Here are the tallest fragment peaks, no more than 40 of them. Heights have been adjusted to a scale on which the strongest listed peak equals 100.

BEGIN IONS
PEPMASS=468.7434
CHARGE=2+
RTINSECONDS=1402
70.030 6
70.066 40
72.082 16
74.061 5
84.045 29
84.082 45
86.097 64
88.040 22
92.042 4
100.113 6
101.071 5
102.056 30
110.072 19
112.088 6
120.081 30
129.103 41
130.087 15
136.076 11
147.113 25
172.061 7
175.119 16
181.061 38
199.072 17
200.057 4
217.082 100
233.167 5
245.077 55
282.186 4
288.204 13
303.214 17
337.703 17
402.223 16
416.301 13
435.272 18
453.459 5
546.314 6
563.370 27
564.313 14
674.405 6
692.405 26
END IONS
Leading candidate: DEEFIRK
Probability correct: 99%
PTMs: none
Share of listed intensity explained: 70%
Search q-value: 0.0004
From protein: Transcription initiation factor TFIID subunit 1 (TAF1, P21675)
Neutral mass: 935.472 Da
Order taken from the database: D1-E2
Peak annotations:
217.08	a(2)
86.10	Imm-L/I
245.08	b(2)
84.08	Imm-K-NH3
129.10	y(1)-H2O
120.08	Imm-F
102.06	Imm-E
84.05	Imm-E-H2O
563.37	y(4)
692.41	y(5)
147.11	y(1)
88.04	a(1)
337.70	y(5)-H2O^2
303.21	y(2)
402.22	y(6)-H2O^2
130.09	y(1)-NH3
416.30	y(3)
112.09	Imm-R-NH3
674.41	y(5)-H2O
282.19	y(4)^2

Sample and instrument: Sample organism: Homo sapiens. Sample details: strain: Flp-In T-REx HEK293; material: cell lysate; genotype: stable expression of EGFP-CALCOCO1; treatment: bait: EGFP-CALCOCO1; extract: GFP immunoprecipitate. The proteins were cleaved with trypsin. How were the spectra acquired? On Q Exactive, using HCD.